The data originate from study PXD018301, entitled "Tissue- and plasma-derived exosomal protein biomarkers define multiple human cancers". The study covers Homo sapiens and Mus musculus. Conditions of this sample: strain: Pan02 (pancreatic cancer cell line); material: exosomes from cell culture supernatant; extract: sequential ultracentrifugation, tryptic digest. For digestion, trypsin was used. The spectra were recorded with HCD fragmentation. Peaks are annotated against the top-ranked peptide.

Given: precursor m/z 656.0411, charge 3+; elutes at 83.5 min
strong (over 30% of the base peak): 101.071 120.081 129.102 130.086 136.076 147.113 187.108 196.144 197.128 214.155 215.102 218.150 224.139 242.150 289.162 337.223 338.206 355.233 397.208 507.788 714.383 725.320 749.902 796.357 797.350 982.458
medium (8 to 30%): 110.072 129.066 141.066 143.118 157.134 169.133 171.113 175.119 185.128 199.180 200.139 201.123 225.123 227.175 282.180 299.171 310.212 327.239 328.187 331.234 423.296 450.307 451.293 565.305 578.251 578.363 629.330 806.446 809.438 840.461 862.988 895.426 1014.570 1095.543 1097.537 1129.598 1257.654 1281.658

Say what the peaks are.
147.113 -> y1, 218.150 -> y2, 331.234 -> y3, 1014.570 -> y10, 507.788 -> y10^2, 1129.598 -> y11, 565.305 -> y11^2, 1257.654 -> y12, 629.330 -> y12^2, 714.383 -> y14^2, 749.902 -> y15^2, 806.446 -> y16^2, 862.988 -> y17^2, 242.150 -> b2, 355.233 -> b3, 129.102 -> y1-18, 130.086 -> y1-17, 200.139 -> y2-18, 201.123 -> y2-17, 224.139 -> b2-18, 225.123 -> b2-17, 337.223 -> b3-18, 338.206 -> b3-17, 450.307 -> b4-18, 451.293 -> b4-17, 578.363 -> b6-18, 809.438 -> b16-18^2, 101.071 -> a1, 214.155 -> a2, 327.239 -> a3, 129.066 -> AG internal, 143.118 -> GL-28 internal, 157.134 -> LA-28 internal, 171.113 -> GL internal, 185.128 -> LA internal, 199.180 -> LL-28 internal, 227.175 -> LL internal, 299.171 -> GLQ internal

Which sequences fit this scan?
QLLLAGLQN[+0.9840]AGRSPTNLAK
Conf.: 98%

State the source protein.
Gag-Pol polyprotein (gag-pro-pol, G4V4Z1, Mus musculus), residues 333 to 351; the same sequence is also encoded elsewhere (other genes: 13).

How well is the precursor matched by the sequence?
Calculated m/z 656.0409 implies an error of +0.4 ppm.